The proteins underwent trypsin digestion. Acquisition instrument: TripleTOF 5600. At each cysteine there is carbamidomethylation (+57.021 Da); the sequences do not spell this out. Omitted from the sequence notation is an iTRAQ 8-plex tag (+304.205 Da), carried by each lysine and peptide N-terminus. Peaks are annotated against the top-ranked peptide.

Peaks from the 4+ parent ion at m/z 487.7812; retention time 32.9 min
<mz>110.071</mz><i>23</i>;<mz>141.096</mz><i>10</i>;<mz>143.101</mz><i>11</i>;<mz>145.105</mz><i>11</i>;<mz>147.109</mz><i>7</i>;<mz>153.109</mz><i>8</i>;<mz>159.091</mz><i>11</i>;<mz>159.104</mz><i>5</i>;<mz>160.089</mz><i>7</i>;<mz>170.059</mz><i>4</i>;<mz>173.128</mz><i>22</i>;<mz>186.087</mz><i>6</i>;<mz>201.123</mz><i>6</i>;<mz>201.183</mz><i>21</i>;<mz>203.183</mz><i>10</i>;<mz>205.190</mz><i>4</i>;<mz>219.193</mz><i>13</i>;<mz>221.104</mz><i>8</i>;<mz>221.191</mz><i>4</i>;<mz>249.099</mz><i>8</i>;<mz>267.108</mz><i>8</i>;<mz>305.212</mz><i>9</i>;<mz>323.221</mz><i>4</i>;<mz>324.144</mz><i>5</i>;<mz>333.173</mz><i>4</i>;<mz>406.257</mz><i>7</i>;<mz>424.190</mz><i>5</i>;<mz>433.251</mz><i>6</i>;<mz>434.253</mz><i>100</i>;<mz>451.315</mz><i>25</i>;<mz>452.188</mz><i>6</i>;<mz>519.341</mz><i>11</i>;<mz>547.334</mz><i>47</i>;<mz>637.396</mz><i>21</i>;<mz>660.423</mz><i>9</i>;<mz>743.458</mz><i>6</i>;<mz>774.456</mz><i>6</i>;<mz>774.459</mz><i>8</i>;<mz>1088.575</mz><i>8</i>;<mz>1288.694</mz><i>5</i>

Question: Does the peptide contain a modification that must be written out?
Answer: The answer is no.

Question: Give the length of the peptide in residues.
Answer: Residues: 11.

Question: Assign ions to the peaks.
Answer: immonium H (110.071), immonium W (159.091), int. TV-CO (173.128), int. GQ (186.087), int. TV (201.123), int. EH-H2O (249.099), int. EH (267.108), whole tag (305.212), int. HW (324.144), a1 (406.257), b1 (434.253), y1 (451.315), int. GQEH (452.188), a2 (519.341), b2 (547.334), y2 (637.396), b3 (660.423), b4-H2O (743.458), y3 (774.456), y6 (1088.575), y8 (1288.694)

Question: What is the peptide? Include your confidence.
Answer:
- ELLTVGQEHWK [very strong]

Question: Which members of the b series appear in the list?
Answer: b1, b2 and b3.

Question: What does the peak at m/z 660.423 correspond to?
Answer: Ion b3 is the peak at m/z 660.423: the first 3 residues (ELL), charge 1+.

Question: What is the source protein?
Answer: Sorting nexin-9 (Snx9, Q91VH2), residues 415 to 425.